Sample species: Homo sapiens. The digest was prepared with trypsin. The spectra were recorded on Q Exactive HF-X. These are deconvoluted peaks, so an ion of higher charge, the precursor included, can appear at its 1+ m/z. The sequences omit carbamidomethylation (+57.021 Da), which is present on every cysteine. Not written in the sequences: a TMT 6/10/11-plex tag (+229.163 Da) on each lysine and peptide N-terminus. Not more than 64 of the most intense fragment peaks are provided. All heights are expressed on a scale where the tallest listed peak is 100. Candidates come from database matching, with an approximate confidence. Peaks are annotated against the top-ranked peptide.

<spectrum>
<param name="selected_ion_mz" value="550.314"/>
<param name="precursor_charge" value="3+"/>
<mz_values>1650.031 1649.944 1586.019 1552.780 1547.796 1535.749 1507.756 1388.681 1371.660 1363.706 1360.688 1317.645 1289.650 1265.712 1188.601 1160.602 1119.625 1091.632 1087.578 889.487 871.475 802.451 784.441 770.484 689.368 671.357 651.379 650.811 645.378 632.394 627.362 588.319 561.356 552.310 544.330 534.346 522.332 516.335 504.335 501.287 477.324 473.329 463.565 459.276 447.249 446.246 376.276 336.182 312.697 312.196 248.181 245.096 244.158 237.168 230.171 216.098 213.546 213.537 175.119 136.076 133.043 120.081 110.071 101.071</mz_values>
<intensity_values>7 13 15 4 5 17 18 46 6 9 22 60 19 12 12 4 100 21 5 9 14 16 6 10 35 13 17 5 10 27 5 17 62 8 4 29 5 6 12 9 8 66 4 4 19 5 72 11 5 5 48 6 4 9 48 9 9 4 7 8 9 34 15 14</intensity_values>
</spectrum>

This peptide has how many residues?
11 residues long.

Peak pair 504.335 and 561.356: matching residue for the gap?
Gap: 57.021 | Match: glycine (G) | Residue mass: 57.021

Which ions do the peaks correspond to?
y1 +K at 376.276 | y2 +Q at 504.335 | y3 +G at 561.356 | y4 +A at 632.394 | b2 +TQ at 459.276 | b3 +E at 588.319 | b4 +T at 689.368 | b5 +L at 802.451 | b6 +S at 889.487 | y2-NH3++ at 244.158 | y3-NH3 at 544.330 | b4-H2O at 671.357 | b5-H2O at 784.441 | b6-H2O at 871.475 | immonium Q at 101.071 | whole tag at 230.171

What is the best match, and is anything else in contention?
TQETLSQAGQK (prob. 0.99)

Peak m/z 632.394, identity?
That's y4 at m/z 632.394, in other words the last 4 residues (AGQK), charge 1+.